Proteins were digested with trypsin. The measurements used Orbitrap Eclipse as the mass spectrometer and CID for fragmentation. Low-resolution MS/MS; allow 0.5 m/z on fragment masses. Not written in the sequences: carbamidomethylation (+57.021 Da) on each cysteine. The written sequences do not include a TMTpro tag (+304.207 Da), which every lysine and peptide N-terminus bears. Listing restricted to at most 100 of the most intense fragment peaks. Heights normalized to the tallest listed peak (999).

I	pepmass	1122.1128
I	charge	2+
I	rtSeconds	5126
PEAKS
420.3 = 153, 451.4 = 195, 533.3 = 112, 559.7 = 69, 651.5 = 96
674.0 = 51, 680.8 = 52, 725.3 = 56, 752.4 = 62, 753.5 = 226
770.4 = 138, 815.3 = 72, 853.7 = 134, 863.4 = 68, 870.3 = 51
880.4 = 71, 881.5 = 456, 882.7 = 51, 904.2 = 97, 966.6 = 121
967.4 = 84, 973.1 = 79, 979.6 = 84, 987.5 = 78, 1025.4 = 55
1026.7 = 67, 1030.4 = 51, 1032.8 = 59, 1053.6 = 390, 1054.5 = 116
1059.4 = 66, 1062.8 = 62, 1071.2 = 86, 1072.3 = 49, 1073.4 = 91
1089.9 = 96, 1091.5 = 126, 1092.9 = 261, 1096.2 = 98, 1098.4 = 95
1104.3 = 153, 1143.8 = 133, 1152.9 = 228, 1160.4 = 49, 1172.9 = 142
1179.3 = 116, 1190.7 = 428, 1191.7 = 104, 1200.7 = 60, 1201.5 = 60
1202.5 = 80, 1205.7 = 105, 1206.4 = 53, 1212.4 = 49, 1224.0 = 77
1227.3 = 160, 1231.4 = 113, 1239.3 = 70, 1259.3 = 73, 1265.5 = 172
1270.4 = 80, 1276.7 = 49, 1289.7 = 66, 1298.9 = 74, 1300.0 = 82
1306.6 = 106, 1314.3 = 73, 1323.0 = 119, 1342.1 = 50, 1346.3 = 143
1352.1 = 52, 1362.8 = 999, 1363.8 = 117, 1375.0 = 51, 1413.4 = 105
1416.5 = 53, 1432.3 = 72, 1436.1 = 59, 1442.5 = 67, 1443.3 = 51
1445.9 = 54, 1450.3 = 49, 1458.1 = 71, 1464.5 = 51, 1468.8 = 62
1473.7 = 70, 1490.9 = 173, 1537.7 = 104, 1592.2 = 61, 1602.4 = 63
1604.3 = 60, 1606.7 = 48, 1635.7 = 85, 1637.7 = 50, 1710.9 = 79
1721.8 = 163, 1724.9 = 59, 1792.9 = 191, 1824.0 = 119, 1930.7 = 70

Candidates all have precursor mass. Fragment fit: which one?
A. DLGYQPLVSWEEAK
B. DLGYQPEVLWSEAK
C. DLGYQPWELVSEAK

The peptide is DLGYQPLVSWEEAK (A).

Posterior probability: 99%
Identified fragments: 420.3: b1, 451.4: y1, 533.3: b2, 651.5: y3, 753.5: b4, 881.5: b5, 882.7: b5+i, 966.6: y5, 1053.6: y6, 1054.5: y6+i, 1091.5: b7, 1190.7: b8, 1191.7: b8+i, 1362.8: y9, 1363.8: y9+i, 1445.9: b10-H2O, 1490.9: y10, 1710.9: y12, 1721.8: b12, 1792.9: b13, 1824.0: y13